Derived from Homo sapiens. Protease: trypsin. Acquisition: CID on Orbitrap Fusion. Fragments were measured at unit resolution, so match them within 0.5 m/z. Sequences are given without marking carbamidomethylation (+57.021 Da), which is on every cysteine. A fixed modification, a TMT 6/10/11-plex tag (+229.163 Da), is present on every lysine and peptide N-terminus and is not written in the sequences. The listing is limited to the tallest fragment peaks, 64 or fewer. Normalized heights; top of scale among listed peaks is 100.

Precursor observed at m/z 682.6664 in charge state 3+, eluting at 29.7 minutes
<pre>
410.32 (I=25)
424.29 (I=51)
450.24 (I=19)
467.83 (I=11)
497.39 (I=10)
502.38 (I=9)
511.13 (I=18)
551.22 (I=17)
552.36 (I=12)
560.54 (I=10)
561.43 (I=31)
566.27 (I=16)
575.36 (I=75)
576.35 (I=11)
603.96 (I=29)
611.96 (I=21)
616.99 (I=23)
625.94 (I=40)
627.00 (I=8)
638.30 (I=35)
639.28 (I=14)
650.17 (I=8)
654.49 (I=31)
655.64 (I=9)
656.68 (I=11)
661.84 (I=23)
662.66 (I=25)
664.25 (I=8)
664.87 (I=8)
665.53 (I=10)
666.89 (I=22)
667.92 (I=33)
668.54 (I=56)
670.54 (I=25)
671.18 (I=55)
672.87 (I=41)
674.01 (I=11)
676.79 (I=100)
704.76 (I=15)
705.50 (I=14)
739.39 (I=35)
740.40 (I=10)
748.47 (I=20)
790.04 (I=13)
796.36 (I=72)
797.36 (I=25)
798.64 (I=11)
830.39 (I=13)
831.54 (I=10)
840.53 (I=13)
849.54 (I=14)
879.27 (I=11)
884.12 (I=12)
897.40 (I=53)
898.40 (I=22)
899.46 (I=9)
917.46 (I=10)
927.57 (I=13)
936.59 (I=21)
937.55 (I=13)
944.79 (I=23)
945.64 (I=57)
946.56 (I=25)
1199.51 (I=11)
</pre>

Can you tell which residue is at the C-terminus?
R (arginine).

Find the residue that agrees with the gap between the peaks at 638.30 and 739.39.
Delta = 101.09; match: threonine (T) (residue mass 101.05).

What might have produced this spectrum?
  SRTGSESSQTGTSTTSSR, 0.99

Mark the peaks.
* 676.79 = p-H2O³⁺
* 575.36 = b9²⁺
* 796.36 = y8
* 897.40 = y9
* 424.29 = b6²⁺
* 625.94 = b10²⁺
* 739.39 = y7
* 638.30 = y6
* 654.49 = b11²⁺
* 797.36 = y8 M+1
* 898.40 = y9 M+1
* 936.59 = b17²⁺
* 748.47 = b13²⁺
* 450.24 = y4
* 551.22 = y5
* 704.76 = b12²⁺
* 849.54 = b15²⁺
* 639.28 = y6 M+1
* 790.04 = b14-H2O²⁺
* 830.39 = b6-NH3
* 467.83 = b7²⁺
* 1199.51 = y12
* 740.40 = y7 M+1
* 917.46 = b7-NH3
* 664.87 = y13²⁺